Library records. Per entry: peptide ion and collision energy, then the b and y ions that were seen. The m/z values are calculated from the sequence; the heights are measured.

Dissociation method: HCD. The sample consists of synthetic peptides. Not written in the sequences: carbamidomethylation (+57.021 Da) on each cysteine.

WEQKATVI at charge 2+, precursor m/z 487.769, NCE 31
132.102 100 y1
231.170 21 y2
316.129 24 b2
372.687 9 b6++
444.188 13 b3
531.350 20 y5
643.320 17 b5
659.409 21 y6
744.367 39 b6
788.451 22 y7
843.436 18 b7

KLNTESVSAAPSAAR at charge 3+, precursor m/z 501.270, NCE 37
175.119 8 y1
246.156 2 y2
251.143 20 y5++
286.661 1 y6++
317.193 4 y3
356.229 1 b3
404.225 19 y4
430.230 2 b8++
457.277 1 b4
501.278 100 y5
572.315 11 y6
586.320 5 b5
643.352 8 y7
673.352 11 b6
730.384 12 y8
772.420 5 b7
859.452 3 b8
930.489 4 b9

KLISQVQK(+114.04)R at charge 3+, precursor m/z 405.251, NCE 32
175.119 26 y1
242.186 6 b2
355.270 17 b3
417.257 43 y2
442.302 14 b4
545.315 100 y3
570.361 30 b5
644.384 29 y4
669.429 4 b6
859.474 6 y6

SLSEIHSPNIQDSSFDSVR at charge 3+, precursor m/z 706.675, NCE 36
175.119 35 y1
201.123 48 b2
274.187 9 y2
288.155 6 b3
312.161 6 y5++
361.219 86 y3
399.193 13 y7++
417.198 10 b4
476.246 26 y4
623.315 31 y5
667.341 24 b6
710.347 48 y6
754.373 38 b7
797.379 89 y7
912.406 100 y8
965.469 51 b9
1040.464 39 y9
1078.553 9 b10
1153.548 7 y10
1364.644 27 y12
1451.676 14 y13

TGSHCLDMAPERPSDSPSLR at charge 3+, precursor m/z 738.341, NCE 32
159.076 11 b2
175.119 40 y1
288.203 8 y2
383.167 12 b4
472.288 10 y4
507.770 12 y9++
543.198 12 b5
559.320 50 y5
620.818 30 y11++
721.856 61 y13++
771.309 12 b7
779.370 35 y14++
827.851 19 b15++
835.912 52 y15++
858.432 22 y8
915.927 100 y16++
963.409 8 b18++
973.387 16 b9
984.457 10 y17++
1027.973 12 y18++

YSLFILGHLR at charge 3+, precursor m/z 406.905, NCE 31
175.119 14 y1
213.135 6 y3++
241.645 4 y4++
251.103 10 b2
288.203 9 y2
298.187 12 y5++
354.729 7 y6++
364.187 2 b3
425.262 10 y3
428.264 7 y7++
482.283 77 y4
484.806 1 y8++
511.255 1 b4
595.367 100 y5
708.452 50 y6
855.520 31 y7

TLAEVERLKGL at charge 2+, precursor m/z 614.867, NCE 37
132.102 3 y1
189.123 3 y2
215.139 39 b2
286.176 9 b3
317.218 5 y3
407.761 3 y7++
415.219 3 b4
430.302 1 y4
472.282 2 y8++
507.801 10 y9++
549.319 2 b10++
564.343 2 y10++
586.404 9 y5
715.446 20 y6
799.431 5 b7
814.515 31 y7
912.515 2 b8
943.557 33 y8
1014.594 100 y9
1040.610 3 b9
1127.678 3 y10

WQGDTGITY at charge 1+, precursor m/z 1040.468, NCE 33
182.081 11 y1
283.129 60 y2
315.145 100 b2
372.167 31 b3
396.213 2 y3
487.194 33 b4
588.241 8 b5
645.263 24 b6
726.330 1 y7
758.347 13 b7
854.389 1 y8
859.394 4 b8

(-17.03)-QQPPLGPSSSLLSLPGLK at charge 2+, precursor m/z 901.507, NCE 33
147.113 12 y1
240.098 7 b2
260.197 5 y2
317.218 5 y3
337.151 22 b3
414.271 67 y4
434.203 6 b4
527.355 6 y5
547.287 5 b5
599.856 2 y12++
604.309 7 b6
614.387 9 y6
628.366 2 y13++
727.471 5 y7
733.435 8 y15++
781.961 100 y16++
840.555 3 y8
927.587 4 y9
1014.619 3 y10
1101.651 3 y11
1198.704 17 y12
1255.726 27 y13
1368.810 2 y14
1465.862 6 y15